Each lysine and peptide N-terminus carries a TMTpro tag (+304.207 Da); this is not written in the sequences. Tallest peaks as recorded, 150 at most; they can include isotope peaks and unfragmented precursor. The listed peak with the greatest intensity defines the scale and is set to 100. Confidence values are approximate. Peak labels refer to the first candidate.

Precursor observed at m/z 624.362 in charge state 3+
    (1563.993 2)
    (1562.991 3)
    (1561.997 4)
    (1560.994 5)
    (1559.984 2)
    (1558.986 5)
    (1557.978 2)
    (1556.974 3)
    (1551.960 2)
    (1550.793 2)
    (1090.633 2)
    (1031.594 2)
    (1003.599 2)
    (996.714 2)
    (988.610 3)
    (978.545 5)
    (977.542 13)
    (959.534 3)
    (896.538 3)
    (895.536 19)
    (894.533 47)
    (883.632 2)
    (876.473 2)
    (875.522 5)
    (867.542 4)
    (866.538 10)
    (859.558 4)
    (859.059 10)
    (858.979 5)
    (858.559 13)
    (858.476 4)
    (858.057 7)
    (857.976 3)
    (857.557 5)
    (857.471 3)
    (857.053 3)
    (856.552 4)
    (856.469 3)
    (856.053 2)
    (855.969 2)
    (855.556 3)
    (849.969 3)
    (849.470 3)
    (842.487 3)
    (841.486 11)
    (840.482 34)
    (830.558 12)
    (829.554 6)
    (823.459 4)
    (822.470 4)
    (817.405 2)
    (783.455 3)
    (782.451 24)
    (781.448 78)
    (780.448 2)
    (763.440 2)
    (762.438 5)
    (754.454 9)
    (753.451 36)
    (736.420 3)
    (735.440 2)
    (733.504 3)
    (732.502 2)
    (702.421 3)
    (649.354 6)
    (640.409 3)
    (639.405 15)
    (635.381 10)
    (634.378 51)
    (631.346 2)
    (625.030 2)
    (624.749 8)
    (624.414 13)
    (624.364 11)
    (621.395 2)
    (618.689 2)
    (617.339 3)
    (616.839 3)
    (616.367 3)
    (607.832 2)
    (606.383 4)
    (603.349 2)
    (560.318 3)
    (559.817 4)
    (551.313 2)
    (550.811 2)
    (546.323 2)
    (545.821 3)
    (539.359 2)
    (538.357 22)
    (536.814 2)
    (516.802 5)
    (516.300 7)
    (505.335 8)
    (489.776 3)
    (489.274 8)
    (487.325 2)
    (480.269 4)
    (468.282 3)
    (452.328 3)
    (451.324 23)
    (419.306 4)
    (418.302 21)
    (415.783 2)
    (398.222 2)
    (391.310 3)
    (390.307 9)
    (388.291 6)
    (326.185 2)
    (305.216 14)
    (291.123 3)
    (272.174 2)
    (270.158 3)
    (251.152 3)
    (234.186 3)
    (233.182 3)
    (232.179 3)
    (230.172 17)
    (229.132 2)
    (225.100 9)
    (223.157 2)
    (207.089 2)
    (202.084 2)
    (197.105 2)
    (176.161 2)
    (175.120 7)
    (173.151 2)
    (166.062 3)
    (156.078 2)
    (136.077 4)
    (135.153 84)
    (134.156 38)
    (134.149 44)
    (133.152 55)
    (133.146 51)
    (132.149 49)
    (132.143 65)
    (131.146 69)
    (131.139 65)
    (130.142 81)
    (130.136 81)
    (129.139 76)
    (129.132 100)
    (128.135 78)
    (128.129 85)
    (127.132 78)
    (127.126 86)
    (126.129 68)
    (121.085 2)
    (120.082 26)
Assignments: 120.082 [imm(F)], 121.085 [imm(F) 13C], 126.129 [tag reporter], 127.126 [tag reporter], 127.132 [tag reporter], 128.129 [tag reporter], 128.135 [tag reporter], 129.132 [tag reporter], 129.139 [tag reporter], 130.136 [tag reporter], 130.142 [tag reporter], 131.139 [tag reporter], 131.146 [tag reporter], 132.143 [tag reporter], 132.149 [tag reporter], 133.146 [tag reporter], 133.152 [tag reporter], 134.149 [tag reporter], 134.156 [tag reporter], 135.153 [tag reporter], 197.105 [int HS-CO], 202.084 [int SN], 207.089 [int HS-H2O], 223.157 [int IH-CO], 225.100 [int HS], 251.152 [int IH], 305.216 [intact tag], 390.307 [a1], 391.310 [a1 13C], 398.222 [int FIH], 418.302 [b1], 419.306 [b1 13C], 451.324 [y1], 452.328 [y1 13C], 480.269 [y6-H2O²⁺], 487.325 [b2-H2O], 489.274 [y6²⁺], 489.776 [y6²⁺ 13C], 505.335 [b2], 516.300 [b6²⁺], 516.802 [b6²⁺ 13C], 536.814 [y7-H2O²⁺], 538.357 [y2], 539.359 [y2 13C], 545.821 [y7²⁺], 546.323 [y7²⁺ 13C], 550.811 [b7-H2O²⁺], 551.313 [b7-H2O²⁺ 13C], 559.817 [b7²⁺], 560.318 [b7²⁺ 13C], 606.383 [a3], 607.832 [b8-H2O²⁺], 616.367 [b3-H2O], 616.839 [b8²⁺], 617.339 [b8²⁺ 13C], 618.689 [parent-NH3³⁺], 621.395 [y3-H2O], 624.364 [parent³⁺], 634.378 [b3], 635.381 [b3 13C], 639.405 [y3], 640.409 [y3 13C], 735.440 [y4-H2O], 736.420 [y4-NH3], 753.451 [y4], 754.454 [y4 13C], 781.448 [b4], 782.451 [b4 13C], 783.455 [b4 13C2], 822.470 [y5-H2O], 823.459 [y5-NH3], 840.482 [y5], 841.486 [y5 13C], 842.487 [y5 13C2], 866.538 [a5], 867.542 [a5 13C], 894.533 [b5], 895.536 [b5 13C], 896.538 [b5 13C2], 959.534 [y6-H2O], 977.542 [y6], 978.545 [y6 13C], 1003.599 [a6], 1031.594 [b6], 1090.633 [y7]
Shortlist:
#1 LSEFIHSNTSK - 0.99
Monoisotopic mass: 1870.0446 Da
Backbone bonds with an ion: 10 of 10
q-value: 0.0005
Source protein: Protein TASOR (Tasor, Q69ZR9)
Protein positions: 1016-1026
Species: Mus musculus
Neutral mass: 1870.064 Da

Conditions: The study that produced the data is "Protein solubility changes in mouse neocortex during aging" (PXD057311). Sample organism: Mus musculus. Conditions of this sample: run type: fraction series; material: neocortex; fraction: basic pH fraction 20. Digestion enzyme: trypsin. Peptides were fragmented with HCD and the spectra were recorded on Orbitrap Exploris 480.